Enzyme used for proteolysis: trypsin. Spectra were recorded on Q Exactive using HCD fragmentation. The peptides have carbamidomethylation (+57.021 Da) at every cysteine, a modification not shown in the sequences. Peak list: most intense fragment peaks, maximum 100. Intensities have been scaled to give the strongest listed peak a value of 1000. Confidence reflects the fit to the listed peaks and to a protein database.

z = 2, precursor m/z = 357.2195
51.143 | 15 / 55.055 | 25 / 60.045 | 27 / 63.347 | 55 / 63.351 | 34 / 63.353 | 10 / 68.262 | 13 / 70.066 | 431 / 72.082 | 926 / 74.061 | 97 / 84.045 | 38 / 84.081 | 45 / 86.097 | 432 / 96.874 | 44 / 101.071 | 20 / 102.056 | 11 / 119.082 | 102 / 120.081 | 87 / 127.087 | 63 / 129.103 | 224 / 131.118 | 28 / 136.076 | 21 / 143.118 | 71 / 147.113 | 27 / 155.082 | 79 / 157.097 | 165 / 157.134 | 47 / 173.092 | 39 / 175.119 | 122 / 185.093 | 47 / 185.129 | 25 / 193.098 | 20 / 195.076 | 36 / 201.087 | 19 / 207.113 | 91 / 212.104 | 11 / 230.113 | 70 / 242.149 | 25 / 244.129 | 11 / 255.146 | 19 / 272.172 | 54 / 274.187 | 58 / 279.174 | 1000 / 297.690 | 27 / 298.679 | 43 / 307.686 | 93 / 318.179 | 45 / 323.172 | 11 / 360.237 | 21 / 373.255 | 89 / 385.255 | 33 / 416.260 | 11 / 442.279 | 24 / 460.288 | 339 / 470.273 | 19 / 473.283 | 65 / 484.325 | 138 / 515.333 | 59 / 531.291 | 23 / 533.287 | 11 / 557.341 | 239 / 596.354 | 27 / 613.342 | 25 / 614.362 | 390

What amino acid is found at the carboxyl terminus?
Residue: arginine (R).

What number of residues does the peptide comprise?
A total of 7 residues.

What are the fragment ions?
175.119 -> y1 +R, 274.187 -> y2 +V, 373.255 -> y3 +V, 460.288 -> y4 +S, 557.341 -> y5 +P, 279.174 -> y5 2+, 614.362 -> y6 +G, 307.686 -> y6 2+, 157.097 -> b2 +VG, 442.279 -> y4-H2O, 596.354 -> y6-H2O, 298.679 -> y6-H2O 2+, 323.172 -> b4-H2O, 129.103 -> a2, 127.087 -> int GP-CO, 155.082 -> int GP, 185.093 -> int PS, 60.045 -> immonium S, 70.066 -> immonium P, 72.082 -> immonium V

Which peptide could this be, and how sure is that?
VGPSVVR
ID confidence: very strong

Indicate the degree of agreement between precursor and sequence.
From the calculated m/z, 357.2189, an error of +1.8 ppm follows.

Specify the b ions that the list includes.
b2.

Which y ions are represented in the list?
y1, y2, y3, y4, y5 and y6.

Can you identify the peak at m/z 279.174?
The m/z 279.174 peak is y5 2+, meaning the last 5 residues (PSVVR), charge 2+.